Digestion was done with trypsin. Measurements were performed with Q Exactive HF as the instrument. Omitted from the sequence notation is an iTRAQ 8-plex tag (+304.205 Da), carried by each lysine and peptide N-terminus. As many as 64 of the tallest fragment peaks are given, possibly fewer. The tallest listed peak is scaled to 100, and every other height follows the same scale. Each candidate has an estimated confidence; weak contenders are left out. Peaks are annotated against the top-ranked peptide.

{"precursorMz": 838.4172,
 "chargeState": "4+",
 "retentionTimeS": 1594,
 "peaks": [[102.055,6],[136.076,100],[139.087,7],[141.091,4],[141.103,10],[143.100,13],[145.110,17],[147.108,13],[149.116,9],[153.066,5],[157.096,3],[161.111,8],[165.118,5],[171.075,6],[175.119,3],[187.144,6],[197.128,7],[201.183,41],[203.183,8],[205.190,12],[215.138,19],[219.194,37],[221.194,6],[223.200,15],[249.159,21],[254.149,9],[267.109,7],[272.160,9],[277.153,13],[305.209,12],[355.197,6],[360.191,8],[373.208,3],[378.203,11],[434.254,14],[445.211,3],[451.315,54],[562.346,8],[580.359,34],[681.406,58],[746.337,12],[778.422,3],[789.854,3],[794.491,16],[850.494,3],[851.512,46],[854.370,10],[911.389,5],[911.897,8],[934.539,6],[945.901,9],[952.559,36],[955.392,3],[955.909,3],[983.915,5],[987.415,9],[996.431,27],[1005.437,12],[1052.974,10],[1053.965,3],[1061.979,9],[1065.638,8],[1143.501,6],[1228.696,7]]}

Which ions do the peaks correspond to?
ion	m/z
y1+	451.315
y2+	580.359
y3+	681.406
y4+	794.491
y5+	851.512
y6+	952.559
y7+	1065.638
y8+	1228.696
b1+	434.254
b4+	778.422
b10++	746.337
b11++	789.854
b12++	854.370
b13++	911.389
b15++	1005.437
b16++	1061.979
b17++	1143.501
y2-H2O+	562.346
y6-H2O+	934.539
b14-H2O++	945.901
b15-H2O++	996.431
b16-H2O++	1052.974
internal-TI-CO	187.144
internal-TI-H2O	197.128
internal-TI	215.138
internal-IY-CO	249.159
internal-ITG-H2O	254.149
internal-ITG	272.160
internal-IY	277.153
internal-TIY-H2O	360.191
internal-TGLT	373.208
internal-TIY	378.203
Imm-E	102.055
Imm-Y	136.076
tag ion	305.209
b13++ isotope	911.897

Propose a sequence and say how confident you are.
EMGRPEEQDDSENSTIYITGLTEK, 0.99